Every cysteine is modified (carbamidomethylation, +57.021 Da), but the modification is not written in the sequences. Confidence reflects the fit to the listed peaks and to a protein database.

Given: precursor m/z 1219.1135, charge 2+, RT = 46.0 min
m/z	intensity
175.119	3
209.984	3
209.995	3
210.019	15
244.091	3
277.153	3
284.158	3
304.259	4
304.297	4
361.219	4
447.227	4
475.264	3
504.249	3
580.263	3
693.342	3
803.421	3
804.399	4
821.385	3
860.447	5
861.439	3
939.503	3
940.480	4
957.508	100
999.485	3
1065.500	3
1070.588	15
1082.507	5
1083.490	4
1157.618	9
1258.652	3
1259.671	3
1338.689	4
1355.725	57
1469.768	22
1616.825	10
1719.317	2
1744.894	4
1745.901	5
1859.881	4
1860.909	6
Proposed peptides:
1) IYSTLDQFNPTSLPGGSALNSVR - high
Calculated monoisotopic mass: 2436.2285 Da
Mass error: -6.6 ppm
Bond coverage: 15 of 22
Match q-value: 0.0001
Observed mass: 2436.212 Da
Order taken from the database: I1-Y2, S3-L5, G16-L19, S21-V22
Fragment annotation:
175.119	3	y1
209.984	3	n/a
209.995	3	n/a
210.019	15	n/a
244.091	3	internal DQ
277.153	3	b2
284.158	3	n/a
304.259	4	n/a
304.297	4	n/a
361.219	4	y3
447.227	4	b4-H2O
475.264	3	y4
504.249	3	n/a
580.263	3	n/a
693.342	3	b6
803.421	3	y8
804.399	4	n/a
821.385	3	b7
860.447	5	y9
861.439	3	n/a
939.503	3	y10-H2O
940.480	4	y10-NH3
957.508	100	y10
999.485	3	n/a
1065.500	3	b9-NH3
1070.588	15	y11
1082.507	5	b9
1083.490	4	n/a
1157.618	9	y12
1258.652	3	y13
1259.671	3	n/a
1338.689	4	y14-NH3
1355.725	57	y14
1469.768	22	y15
1616.825	10	y16
1719.317	2	n/a
1744.894	4	y17
1745.901	5	y17+i
1859.881	4	y18
1860.909	6	n/a

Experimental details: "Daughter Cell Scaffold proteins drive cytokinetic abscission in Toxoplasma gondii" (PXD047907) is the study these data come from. The sample was sourced from Toxoplasma gondii GT1. The sample: material: tachyzoites. The sample was digested using trypsin. Acquisition instrument: Q Exactive.